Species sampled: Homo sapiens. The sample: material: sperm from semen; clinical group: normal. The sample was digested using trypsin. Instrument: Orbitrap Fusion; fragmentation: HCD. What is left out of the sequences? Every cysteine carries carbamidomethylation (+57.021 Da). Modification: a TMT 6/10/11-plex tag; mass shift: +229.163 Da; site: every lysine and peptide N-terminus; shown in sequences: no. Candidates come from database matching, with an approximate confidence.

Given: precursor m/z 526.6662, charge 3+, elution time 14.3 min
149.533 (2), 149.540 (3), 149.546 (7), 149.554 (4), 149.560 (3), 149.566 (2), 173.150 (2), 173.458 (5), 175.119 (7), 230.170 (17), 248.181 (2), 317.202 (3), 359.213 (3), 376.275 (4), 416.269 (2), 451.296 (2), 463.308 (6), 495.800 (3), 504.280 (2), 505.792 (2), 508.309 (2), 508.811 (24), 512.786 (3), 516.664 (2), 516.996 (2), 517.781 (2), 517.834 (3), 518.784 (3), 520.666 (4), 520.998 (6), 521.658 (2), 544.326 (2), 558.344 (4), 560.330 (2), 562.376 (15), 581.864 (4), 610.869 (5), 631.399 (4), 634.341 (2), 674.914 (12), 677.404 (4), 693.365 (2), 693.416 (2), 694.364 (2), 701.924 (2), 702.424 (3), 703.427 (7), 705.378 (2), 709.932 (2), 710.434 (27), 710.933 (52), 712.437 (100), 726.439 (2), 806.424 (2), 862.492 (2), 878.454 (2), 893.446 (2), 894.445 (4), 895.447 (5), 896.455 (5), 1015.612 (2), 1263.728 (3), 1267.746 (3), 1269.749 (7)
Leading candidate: SVQKDVSK - high
Molecular formula: C61[13C]12H127N14[15N]3O20
Precursor mass error: +0.7 ppm
Backbone bonds with an ion: 7 of 7
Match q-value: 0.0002
Protein: Semenogelin-2 (SEMG2, Q02383)
Taxon: Homo sapiens
Measured neutral mass: 1576.977 Da
Residues the ladder does not order: none
Interpreted peaks:
230.17 whole tag
317.20 b1
376.28 y1
416.27 b2
451.30 b4++
463.31 y2
508.81 b5++
517.83 y5++
520.67 precursor-H2O+++
521.00 precursor-H2O+++ isotope
544.33 b3
558.34 b6++
562.38 y3
581.86 y6++
631.40 y7++
677.40 y4
Further peaks fit a co-eluting peptide: EFQATAR [z=2] - y1 175.12, b3 634.34, y6 693.37, b4 705.38, b5 806.42